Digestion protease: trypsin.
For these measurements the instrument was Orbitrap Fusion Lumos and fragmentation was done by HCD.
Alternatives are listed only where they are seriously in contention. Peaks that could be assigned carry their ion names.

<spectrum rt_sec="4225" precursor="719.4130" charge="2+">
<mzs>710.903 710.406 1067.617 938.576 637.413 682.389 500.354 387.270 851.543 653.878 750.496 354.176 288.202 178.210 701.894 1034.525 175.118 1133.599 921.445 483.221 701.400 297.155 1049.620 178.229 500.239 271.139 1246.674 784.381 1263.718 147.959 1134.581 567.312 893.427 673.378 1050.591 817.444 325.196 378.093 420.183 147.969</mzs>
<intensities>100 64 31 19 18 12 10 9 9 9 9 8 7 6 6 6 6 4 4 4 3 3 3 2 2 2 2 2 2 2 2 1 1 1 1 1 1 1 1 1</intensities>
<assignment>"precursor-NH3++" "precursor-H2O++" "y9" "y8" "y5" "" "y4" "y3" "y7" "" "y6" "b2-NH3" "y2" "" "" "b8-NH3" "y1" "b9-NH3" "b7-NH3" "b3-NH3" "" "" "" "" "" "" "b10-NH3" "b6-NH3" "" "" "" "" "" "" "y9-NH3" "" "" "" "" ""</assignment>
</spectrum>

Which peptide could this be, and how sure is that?
QK[+114.0429]ESTLHLVLR, probability 0.99